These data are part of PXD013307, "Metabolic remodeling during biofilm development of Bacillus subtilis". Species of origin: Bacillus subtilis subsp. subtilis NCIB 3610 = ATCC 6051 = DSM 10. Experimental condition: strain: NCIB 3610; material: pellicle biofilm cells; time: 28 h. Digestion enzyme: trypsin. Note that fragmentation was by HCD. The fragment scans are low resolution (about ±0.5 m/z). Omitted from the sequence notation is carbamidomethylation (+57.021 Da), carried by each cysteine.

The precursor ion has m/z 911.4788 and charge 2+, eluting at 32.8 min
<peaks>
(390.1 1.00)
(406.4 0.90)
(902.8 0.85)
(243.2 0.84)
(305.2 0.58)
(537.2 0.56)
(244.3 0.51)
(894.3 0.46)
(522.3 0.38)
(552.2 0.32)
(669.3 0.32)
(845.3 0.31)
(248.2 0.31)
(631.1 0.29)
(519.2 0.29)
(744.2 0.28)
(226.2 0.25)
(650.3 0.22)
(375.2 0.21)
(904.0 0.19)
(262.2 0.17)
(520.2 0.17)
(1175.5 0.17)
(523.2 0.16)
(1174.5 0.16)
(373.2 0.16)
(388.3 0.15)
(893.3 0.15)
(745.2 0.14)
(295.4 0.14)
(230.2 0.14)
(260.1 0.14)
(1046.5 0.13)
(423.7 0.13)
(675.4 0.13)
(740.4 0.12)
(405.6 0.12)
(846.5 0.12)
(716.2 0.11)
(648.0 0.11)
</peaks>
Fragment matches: y_2+ 248.2, y_3+ 305.2, y_4+ 406.4, y_5+ 519.2, y_6+ 648.0, b_5+ 631.1, b_6+ 744.2, b_7+ 845.3, b_9+ 1046.5, b_10++ 552.2, b_11+ 1174.5, y_2-H2O+ 230.2, a_3+ 390.1, a_6+ 716.2, b_6+ 13C 745.2, b_7+ 13C 846.5
Assignment: RFNNVLTSNGAEITGTK
Confidence in the match: 99%
Lower-ranked matches: none
Modified residues: none; Error: +2.7 ppm; Intensity explained: 44%; Bonds covered: 10 of 16; From protein: Small ribosomal subunit protein bS6 (rpsF, P21468); Location: 25-41; Organism: Bacillus subtilis; Measured neutral mass: 1820.943 Da; Specificity: one end was not made by the enzyme